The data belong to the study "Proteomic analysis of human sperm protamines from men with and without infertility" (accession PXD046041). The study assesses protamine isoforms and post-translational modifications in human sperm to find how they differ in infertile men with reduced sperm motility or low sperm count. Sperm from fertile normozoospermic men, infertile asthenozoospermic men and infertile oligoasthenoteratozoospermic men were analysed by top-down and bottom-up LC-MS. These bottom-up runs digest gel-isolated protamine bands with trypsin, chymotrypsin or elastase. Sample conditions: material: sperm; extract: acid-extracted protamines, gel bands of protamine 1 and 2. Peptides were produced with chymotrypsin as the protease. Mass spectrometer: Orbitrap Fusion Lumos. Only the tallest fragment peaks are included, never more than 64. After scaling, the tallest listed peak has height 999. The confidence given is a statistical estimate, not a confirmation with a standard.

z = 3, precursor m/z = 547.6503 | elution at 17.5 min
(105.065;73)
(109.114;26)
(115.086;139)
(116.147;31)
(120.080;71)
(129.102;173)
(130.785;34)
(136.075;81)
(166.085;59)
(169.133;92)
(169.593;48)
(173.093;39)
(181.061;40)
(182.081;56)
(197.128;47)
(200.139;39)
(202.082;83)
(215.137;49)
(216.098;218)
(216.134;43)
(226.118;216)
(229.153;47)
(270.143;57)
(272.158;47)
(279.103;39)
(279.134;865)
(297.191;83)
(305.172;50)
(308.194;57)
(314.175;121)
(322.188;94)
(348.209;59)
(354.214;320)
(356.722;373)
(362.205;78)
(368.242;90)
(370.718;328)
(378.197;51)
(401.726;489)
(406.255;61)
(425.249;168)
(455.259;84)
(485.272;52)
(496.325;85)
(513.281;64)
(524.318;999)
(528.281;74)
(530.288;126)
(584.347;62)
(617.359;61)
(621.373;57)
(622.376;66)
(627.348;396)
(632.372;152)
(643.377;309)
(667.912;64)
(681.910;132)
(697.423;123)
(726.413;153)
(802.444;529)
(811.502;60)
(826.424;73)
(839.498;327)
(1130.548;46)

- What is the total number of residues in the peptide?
  15 residues in total.

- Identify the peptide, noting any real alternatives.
  SQSKVLPVPQKAVPY
Certainty: almost certain
Not ruled out: none

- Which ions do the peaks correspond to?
  524.318: int. PQKAV, 279.134: y2, 802.444: y7, 401.726: y7^2, 370.718: b7^2, 839.498: b8, 354.214: int. PQK, 643.377: b6, 216.098: b2, 226.118: int. PQ, 425.249: int. PQKA, 632.372: b12^2, 681.910: b13^2, 530.288: b5, 322.188: b6^2, 169.133: int. PV-CO, 136.075: immonium Y, 362.205: b7-NH3^2, 811.502: a8, 621.373: int. PVPQKA, 182.081: y1, 197.128: int. PV, 216.134: int. SK, 200.139: int. KA